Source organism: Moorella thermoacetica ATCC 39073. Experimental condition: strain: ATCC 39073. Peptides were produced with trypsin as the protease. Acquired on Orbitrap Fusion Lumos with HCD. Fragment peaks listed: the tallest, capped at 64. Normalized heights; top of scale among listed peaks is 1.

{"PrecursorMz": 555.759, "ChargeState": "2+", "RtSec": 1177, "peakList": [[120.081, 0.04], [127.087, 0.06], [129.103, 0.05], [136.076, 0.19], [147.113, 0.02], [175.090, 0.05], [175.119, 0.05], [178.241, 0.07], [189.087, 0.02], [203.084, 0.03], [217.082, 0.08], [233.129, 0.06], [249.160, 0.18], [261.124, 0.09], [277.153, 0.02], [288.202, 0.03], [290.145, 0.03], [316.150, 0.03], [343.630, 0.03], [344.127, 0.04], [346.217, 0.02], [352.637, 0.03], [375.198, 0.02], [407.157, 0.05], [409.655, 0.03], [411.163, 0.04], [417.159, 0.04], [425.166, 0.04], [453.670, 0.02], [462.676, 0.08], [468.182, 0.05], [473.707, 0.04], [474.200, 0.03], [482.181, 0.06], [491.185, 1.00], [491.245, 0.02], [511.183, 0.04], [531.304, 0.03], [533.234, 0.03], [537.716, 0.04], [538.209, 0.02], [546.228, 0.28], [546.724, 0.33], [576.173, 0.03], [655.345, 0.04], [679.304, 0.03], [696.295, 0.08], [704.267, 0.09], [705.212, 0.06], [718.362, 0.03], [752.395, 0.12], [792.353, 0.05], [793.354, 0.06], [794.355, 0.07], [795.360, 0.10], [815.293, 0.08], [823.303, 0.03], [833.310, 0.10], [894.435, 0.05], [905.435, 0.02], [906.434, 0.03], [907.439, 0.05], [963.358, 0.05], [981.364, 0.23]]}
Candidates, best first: {"SEVVYQDDR": "85%", "another sequence or form": "15%"}
Modifications: none | Elemental formula: C46H71N13O19 | Calculated mass: 1109.4989 Da | Backbone bonds with an ion: 6 of 8 | Observed mass: 1109.503 Da | Cleavage: one end was not made by the enzyme | Order taken from the database: S1-E2, Q6-D7
Ion assignments: 175.12 y1, 290.15 y2, 533.23 y4, 696.30 y5, 795.36 y6, 894.44 y7, 217.08 b2, 316.15 b3, 189.09 a2, 136.08 imm Y